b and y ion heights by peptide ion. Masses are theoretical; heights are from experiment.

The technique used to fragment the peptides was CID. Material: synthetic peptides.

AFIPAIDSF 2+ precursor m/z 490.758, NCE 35
'166.0863' '0.604' (y1)
'219.1128' '0.104' (b2)
'253.1183' '0.021' (y2)
'332.1969' '0.188' (b3)
'368.1452' '0.438' (y3)
'481.2293' '1.000' (y4)
'500.2867' '0.042' (b5)
'613.3708' '0.875' (b6)
'649.3192' '0.438' (y6)
'728.3978' '0.042' (b7)
'815.4298' '0.542' (b8)

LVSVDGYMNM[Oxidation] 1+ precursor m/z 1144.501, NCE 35
'411.1367' '0.190' (y3)
'514.2871' '0.040' (b5)
'571.3086' '0.010' (b6)
'574.2000' '0.160' (y4)
'631.2214' '0.340' (y5)
'734.3719' '0.190' (b7)
'746.2484' '0.360' (y6)
'845.3168' '0.190' (y7)
'865.4124' '0.130' (b8)
'932.3488' '1.000' (y8)
'979.4553' '0.340' (b9)

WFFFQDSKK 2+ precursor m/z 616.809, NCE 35
'334.1550' '0.216' (b2)
'362.2398' '0.057' (y3)
'450.2347' '0.080' (y7++)
'477.2667' '0.057' (y4)
'481.2234' '0.102' (b3)
'523.7689' '0.114' (y8++)
'605.3253' '0.068' (y5)
'752.3937' '0.307' (y6)
'756.3504' '0.023' (b5)
'871.3774' '0.057' (b6)
'899.4622' '1.000' (y7)
'1046.5305' '0.091' (y8)
'1086.5044' '0.045' (b8)

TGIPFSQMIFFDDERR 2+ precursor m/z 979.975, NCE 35
'331.2201' '0.060' (y2)
'460.2627' '0.190' (y3)
'516.2817' '0.030' (b5)
'549.2723' '0.020' (y8++)
'575.2896' '0.180' (y4)
'603.3137' '0.020' (b6)
'614.7926' '0.020' (y9++)
'678.8219' '0.040' (y10++)
'690.3165' '0.040' (y5)
'722.3379' '0.080' (y11++)
'731.3723' '0.040' (b7)
'795.8721' '0.050' (y12++)
'837.3849' '0.060' (y6)
'844.3985' '1.000' (y13++)
'862.4128' '0.070' (b8)
'892.9193' '0.050' (b15++)
'900.9406' '0.060' (y14++)
'929.4512' '0.020' (y15++)
'984.4534' '0.020' (y7)
'1097.5375' '0.040' (y8)
'1122.5652' '0.050' (b10)
'1228.5779' '0.090' (y9)
'1269.6337' '0.060' (b11)
'1356.6365' '0.030' (y10)
'1384.6606' '0.120' (b12)
'1499.6875' '0.080' (b13)
'1628.7301' '0.030' (b14)
'1687.7897' '0.020' (y13)
'1784.8312' '0.110' (b15)

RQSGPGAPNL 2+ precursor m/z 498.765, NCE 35
'246.1448' '0.010' (y2)
'285.1670' '0.030' (b2)
'343.1976' '0.880' (y3)
'372.1990' '0.020' (b3)
'376.1959' '0.040' (b8++)
'414.2347' '0.040' (y4)
'429.2205' '0.050' (b4)
'433.2174' '0.160' (b9++)
'471.2562' '0.150' (y5)
'568.3090' '0.050' (y6)
'583.2947' '0.040' (b6)
'625.3304' '0.030' (y7)
'654.3318' '1.000' (b7)
'865.4275' '0.020' (b9)

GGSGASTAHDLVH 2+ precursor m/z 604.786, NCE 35
'255.1452' '0.070' (y2)
'330.1408' '0.060' (b5)
'368.2292' '0.080' (y3)
'396.7036' '0.020' (y7++)
'417.1729' '0.030' (b6)
'440.2196' '0.300' (y8++)
'475.7382' '0.080' (y9++)
'477.7174' '0.020' (b11++)
'483.2562' '0.160' (y4)
'504.2489' '0.210' (y10++)
'518.2205' '0.050' (b7)
'527.2516' '0.220' (b12++)
'547.7649' '0.310' (y11++)
'576.2756' '0.100' (y12++)
'589.2576' '0.120' (b8)
'620.3151' '0.170' (y5)
'691.3522' '0.240' (y6)
'726.3165' '0.110' (b9)
'792.3999' '0.260' (y7)
'841.3435' '0.130' (b10)
'879.4319' '0.360' (y8)
'950.4690' '0.050' (y9)
'954.4276' '0.150' (b11)
'1007.4905' '0.020' (y10)
'1053.4960' '1.000' (b12)

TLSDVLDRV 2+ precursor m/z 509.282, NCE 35
'215.1390' '0.280' (b2)
'274.1874' '0.060' (y2)
'302.1711' '0.050' (b3)
'389.2143' '0.150' (y3)
'402.2165' '0.030' (y7++)
'417.1980' '0.040' (b4)
'450.7429' '0.410' (b8++)
'458.7585' '0.020' (y8++)
'502.2984' '0.290' (y4)
'516.2664' '0.060' (b5)
'601.3668' '0.080' (y5)
'629.3505' '0.060' (b6)
'716.3937' '0.110' (y6)
'744.3774' '0.030' (b7)
'803.4258' '1.000' (y7)
'900.4785' '0.060' (b8)

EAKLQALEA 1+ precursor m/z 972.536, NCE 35
'442.2660' '0.140' (b4)
'531.2773' '0.030' (y5)
'570.3246' '0.150' (b5)
'641.3617' '0.250' (b6)
'644.3614' '0.110' (y6)
'754.4457' '0.600' (b7)
'772.4564' '0.290' (y7)
'843.4935' '0.110' (y8)
'883.4883' '1.000' (b8)

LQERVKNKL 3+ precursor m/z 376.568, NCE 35
'132.1019' '0.010' (y1)
'242.1499' '0.070' (b2)
'301.2052' '0.010' (y5++)
'313.6847' '0.030' (b5++)
'371.1925' '0.360' (b3)
'434.7536' '0.110' (b7++)
'443.7771' '0.450' (y7++)
'498.8011' '0.180' (b8++)
'507.8064' '1.000' (y8++)

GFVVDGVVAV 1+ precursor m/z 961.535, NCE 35
'403.2340' '0.020' (b4)
'518.2609' '0.030' (b5)
'559.3086' '0.090' (y6)
'575.2824' '0.050' (b6)
'658.3770' '0.050' (y7)
'674.3508' '0.420' (b7)
'757.4454' '0.020' (y8)
'773.4192' '0.730' (b8)
'844.4564' '1.000' (b9)
'904.5139' '0.010' (y9)

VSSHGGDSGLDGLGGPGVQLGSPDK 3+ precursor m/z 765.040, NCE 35
'262.1397' '0.020' (y2)
'359.1925' '0.340' (y3)
'372.6980' '0.020' (y7++)
'411.1987' '0.020' (b4)
'446.2245' '0.290' (y4)
'449.2067' '0.010' (b10++)
'499.2693' '0.460' (y10++)
'503.2460' '0.290' (y5)
'506.7202' '0.060' (b11++)
'525.2416' '0.010' (b6)
'527.7800' '0.450' (y11++)
'535.2309' '0.150' (b12++)
'556.2908' '0.290' (y12++)
'591.7729' '0.490' (b13++)
'612.8328' '0.060' (y13++)
'616.3301' '0.220' (y6)
'620.2836' '0.280' (b14++)
'640.2686' '0.160' (b7)
'641.3435' '0.190' (y14++)
'648.7944' '0.540' (b15++)
'697.3207' '0.050' (b16++)
'698.8570' '0.090' (y15++)
'725.8315' '0.170' (b17++)
'727.3005' '0.100' (b8)
'744.3887' '0.420' (y7)
'775.3657' '0.170' (b18++)
'784.3220' '0.050' (b9)
'827.4258' '0.030' (y18++)
'839.3950' '0.310' (b19++)
'843.4570' '0.110' (y8)
'895.9370' '0.500' (b20++)
'897.4061' '0.180' (b10)
'900.4785' '0.070' (y9)
'913.4500' '0.030' (y20++)
'924.4478' '0.680' (b21++)
'941.9607' '0.020' (y21++)
'967.9637' '1.000' (b22++)
'997.5313' '0.670' (y10)
'1012.4330' '0.140' (b11)
'1016.4902' '0.010' (b23++)
'1054.5527' '0.330' (y11)
'1069.4545' '0.160' (b12)
'1074.0037' '0.110' (b24++)
'1111.5742' '0.760' (y12)
'1182.5386' '0.270' (b13)
'1224.6583' '0.010' (y13)
'1239.5601' '0.180' (b14)
'1281.6797' '0.020' (y14)
'1296.5815' '0.240' (b15)
'1549.7241' '0.010' (b18)

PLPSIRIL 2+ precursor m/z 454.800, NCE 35
'211.1441' '0.320' (b2)
'349.7316' '0.530' (y6++)
'389.2527' '0.030' (b7++)
'406.2737' '0.020' (y7++)
'601.4032' '0.020' (y5)
'698.4559' '1.000' (y6)

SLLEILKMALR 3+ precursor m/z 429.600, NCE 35
'201.1234' '0.090' (b2)
'309.6914' '0.010' (y5++)
'399.2602' '0.020' (b7++)
'487.2968' '0.080' (y8++)
'490.2806' '0.020' (y4)
'543.8388' '1.000' (y9++)
'600.3809' '0.020' (y10++)